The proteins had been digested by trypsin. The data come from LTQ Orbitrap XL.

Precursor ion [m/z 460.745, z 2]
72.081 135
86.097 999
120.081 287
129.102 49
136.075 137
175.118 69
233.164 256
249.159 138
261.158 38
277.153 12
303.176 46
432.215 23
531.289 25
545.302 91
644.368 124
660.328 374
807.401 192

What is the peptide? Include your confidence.
IFDLEQR
Est. probability: 99%

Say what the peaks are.
86.097 [Imm-L/I]; 660.328 [y5]; 120.081 [Imm-F]; 233.164 [a2]; 807.401 [y6]; 545.302 [y4]; 175.118 [y1]; 303.176 [y2]; 261.158 [b2]; 432.215 [y3]

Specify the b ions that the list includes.
b2.

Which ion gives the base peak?
The ion observed at m/z 86.097 is Imm-L/I. It represents the immonium ion of leucine or isoleucine.

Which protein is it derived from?
Beta-propeller fold lactonase family protein (PP_5392, Q88BZ1), residues 138 to 144.

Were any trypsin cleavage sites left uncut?
No, none.